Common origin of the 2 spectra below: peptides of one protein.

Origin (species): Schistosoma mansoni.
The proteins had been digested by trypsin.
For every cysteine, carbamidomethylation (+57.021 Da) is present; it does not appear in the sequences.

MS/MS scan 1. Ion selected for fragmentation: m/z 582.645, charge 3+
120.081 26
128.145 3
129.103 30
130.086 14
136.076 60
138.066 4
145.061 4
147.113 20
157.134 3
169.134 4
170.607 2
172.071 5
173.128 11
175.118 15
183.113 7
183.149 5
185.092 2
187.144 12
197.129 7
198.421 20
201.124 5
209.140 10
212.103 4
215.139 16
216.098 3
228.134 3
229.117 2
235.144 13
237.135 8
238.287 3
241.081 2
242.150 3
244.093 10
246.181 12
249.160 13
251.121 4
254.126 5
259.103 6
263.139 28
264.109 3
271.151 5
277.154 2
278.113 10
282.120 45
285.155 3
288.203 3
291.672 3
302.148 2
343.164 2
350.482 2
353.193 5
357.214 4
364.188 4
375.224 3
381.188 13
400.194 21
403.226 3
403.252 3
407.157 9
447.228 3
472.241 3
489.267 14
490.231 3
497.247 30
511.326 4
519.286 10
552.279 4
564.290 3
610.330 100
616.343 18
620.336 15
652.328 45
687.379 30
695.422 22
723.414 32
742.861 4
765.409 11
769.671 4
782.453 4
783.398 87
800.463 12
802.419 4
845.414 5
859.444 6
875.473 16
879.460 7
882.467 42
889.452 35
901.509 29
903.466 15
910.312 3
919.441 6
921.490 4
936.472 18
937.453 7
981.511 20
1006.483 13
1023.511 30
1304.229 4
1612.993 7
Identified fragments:
147.113  y1 +K
246.181  y2 +V
375.224  y3 +E
489.267  y4 +N
652.328  y5 +Y
765.409  y6 +L
879.460  y7 +N
936.472  y8 +G
1023.511  y9 +S
271.151  b2 +NR
400.194  b3 +E
497.247  b4 +P
610.330  b5 +I
723.414  b6 +L
981.511  b9 +SGN
129.103  y1-H2O
130.086  y1-NH3
357.214  y3-H2O
472.241  y4-NH3
1006.483  y9-NH3
616.343  y11-H2O 2+
254.126  b2-NH3
695.422  a6
259.103  internal-SGN
285.155  internal-GNL
343.164  internal-NEV
407.157  internal-YNE
136.076  immonium Y
Call: NREPILSGNLYNEVK
Estimated probability: 99%

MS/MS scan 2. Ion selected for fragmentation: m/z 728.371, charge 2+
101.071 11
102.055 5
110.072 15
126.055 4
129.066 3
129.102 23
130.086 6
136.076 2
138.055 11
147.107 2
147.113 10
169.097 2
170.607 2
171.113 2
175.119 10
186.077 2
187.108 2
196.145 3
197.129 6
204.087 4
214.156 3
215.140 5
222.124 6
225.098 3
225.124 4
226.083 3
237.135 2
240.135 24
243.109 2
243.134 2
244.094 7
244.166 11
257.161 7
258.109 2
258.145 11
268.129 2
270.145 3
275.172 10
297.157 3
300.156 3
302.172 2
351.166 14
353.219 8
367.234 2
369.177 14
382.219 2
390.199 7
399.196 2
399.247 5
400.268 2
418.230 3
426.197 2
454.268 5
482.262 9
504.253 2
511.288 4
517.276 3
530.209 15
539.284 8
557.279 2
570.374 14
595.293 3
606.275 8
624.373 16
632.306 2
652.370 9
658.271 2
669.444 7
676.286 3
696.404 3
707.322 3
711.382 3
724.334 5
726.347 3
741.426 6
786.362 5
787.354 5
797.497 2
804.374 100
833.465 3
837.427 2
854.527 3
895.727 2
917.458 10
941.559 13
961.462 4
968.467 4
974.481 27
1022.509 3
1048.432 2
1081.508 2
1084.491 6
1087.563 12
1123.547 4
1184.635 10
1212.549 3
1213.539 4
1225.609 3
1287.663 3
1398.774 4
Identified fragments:
147.113  y1 +K
275.172  y2 +Q
390.199  y3 +D
606.275  y5 +SE
707.322  y6 +T
804.374  y7 +P
917.458  y8 +L
974.481  y9 +G
1087.563  y10 +L
240.135  b2 +(pyro)-QK
369.177  b3 +E
482.262  b4 +L
539.284  b5 +G
652.370  b6 +L
129.102  y1-H2O
130.086  y1-NH3
257.161  y2-H2O
258.145  y2-NH3
786.362  y7-H2O
787.354  y7-NH3
222.124  b2-H2O
351.166  b3-H2O
454.268  a4
511.288  a5
624.373  a6
171.113  internal-LG
215.140  internal-EL-CO
225.124  internal-EL-H2O
243.134  internal-EL
244.094  internal-DQ
300.156  internal-ELG
530.209  internal-PTSED
658.271  internal-PTSEDQ
101.071  immonium Q
102.055  immonium E
Call: (pyro)-QKELGLPTSEDQK
Estimated probability: 99%
Likely also present: VDQNQSLTLNESGQVAVRPK (3+, m/z 728.39): y2 244.166, y3 400.268, y5 570.374, y6 669.444, y7 797.497, y8 854.527, y9 941.559, y11 1184.635, y13 1398.774

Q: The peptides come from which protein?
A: Nuclear migration protein nudC (G4LYV3).

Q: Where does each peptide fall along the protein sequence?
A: NREPILSGNLYNEVK (207-221), QKELGLPTSEDQK (290-302).

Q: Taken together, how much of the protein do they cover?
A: Coverage = 28/325 residues = 9%.